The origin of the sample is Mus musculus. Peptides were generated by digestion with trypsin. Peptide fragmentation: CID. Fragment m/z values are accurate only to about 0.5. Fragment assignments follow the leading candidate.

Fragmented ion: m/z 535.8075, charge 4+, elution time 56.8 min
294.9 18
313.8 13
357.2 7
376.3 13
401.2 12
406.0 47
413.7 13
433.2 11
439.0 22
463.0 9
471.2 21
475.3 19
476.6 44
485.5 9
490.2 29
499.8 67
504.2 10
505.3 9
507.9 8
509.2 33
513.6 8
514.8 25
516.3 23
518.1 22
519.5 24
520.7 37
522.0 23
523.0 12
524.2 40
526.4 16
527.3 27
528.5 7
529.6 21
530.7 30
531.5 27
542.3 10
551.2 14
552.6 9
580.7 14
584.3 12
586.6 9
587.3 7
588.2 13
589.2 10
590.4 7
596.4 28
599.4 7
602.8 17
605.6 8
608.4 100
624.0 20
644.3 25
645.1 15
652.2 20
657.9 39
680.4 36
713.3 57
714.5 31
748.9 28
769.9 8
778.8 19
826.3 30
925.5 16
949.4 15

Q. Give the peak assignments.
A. b4++ at 357.2, y3 at 401.2, y10+++ at 406.0, b2 at 471.2, y8++ at 475.3, y12+++ at 476.6, b11+++ at 499.8, y4 at 516.3, b3 at 584.3, b8-H2O++ at 587.3, b8++ at 596.4, y10-H2O++ at 599.4, y10++ at 608.4, y5 at 644.3, y11++ at 657.9, b10++ at 680.4, b4 at 713.3, b11++ at 748.9, y13++ at 778.8, b6 at 925.5, y8 at 949.4

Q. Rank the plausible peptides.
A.
  [TMT6plex]-QILEIVHEPAHQDILR [99%]

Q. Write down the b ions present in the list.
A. b2, b3, b4, b6, b8, b10 and b11.

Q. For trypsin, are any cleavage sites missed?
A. Zero missed sites.